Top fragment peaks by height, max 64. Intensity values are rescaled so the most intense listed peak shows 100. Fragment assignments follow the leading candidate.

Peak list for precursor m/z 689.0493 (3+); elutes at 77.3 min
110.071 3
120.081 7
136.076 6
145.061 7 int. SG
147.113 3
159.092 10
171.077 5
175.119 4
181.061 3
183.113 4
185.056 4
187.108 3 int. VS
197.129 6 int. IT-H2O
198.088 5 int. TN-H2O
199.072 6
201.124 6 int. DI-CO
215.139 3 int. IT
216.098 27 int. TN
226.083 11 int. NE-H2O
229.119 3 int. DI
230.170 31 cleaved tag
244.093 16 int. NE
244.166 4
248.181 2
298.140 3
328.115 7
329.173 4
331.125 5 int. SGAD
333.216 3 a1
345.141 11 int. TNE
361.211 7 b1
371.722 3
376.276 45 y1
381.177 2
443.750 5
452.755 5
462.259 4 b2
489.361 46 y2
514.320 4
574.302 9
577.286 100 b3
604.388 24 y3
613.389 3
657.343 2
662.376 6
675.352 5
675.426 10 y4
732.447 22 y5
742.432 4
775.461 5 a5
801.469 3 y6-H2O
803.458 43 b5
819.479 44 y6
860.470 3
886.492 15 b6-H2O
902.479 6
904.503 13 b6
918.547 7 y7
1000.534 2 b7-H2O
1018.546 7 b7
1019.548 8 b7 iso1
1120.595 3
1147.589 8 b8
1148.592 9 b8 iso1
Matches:
  [TMT6plex]-MTDIITNEVSGADLK[TMT6plex] 99%
Molecular formula: C83[13C]8H155N19[15N]2O30S; Share of listed intensity explained: 81%; Source protein: Small ribosomal subunit protein eS1 (RpS3A, P55830); Observed mass: 2064.126 Da

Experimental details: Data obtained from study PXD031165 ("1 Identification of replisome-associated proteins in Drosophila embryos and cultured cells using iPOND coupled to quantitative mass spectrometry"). The biological source of the sample is Drosophila melanogaster. Sample details: extract: iPOND streptavidin pull-down of EdU-labelled nascent chromatin; multiplexed conditions: EdU pulse and thymidine chase replicates. Protease: trypsin. Note that fragmentation was by HCD.